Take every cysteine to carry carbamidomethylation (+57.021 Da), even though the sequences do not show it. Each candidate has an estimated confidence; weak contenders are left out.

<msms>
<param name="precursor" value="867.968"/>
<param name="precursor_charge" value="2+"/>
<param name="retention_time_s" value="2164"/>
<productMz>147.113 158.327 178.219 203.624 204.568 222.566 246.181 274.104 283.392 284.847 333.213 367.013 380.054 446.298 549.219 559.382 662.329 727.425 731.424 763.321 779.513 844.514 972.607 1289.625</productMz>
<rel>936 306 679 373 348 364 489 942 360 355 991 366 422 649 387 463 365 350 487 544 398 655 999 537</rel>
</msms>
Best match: TGDFENVKDGLLISVK
ID confidence: 99%
Modified residues: none; Elemental formula: C77H127N19O26; Theoretical neutral mass: 1733.9200 Da; Backbone bonds with an ion: 8 of 15; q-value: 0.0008; Neutral mass: 1733.921 Da; Residues whose order the peaks leave open: T1-D3, F4-V7, D9-L11
Marked peaks: 147.113 = y1+, 246.181 = y2+, 333.213 = y3+, 446.298 = y4+, 559.382 = y5+, 844.514 = y8+, 972.607 = y9+, 731.424 = y13++, 274.104 = b3+, 763.321 = b7+, 1289.625 = b12+

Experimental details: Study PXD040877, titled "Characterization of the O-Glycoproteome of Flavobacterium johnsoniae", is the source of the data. In terms of species, the sample is from Flavobacterium johnsoniae UW101. Experimental condition: strain: UW101; extract: SDS-PAGE gel bands, trypsin digest. The enzyme used for digestion was trypsin. For these measurements the instrument was Orbitrap Fusion Lumos.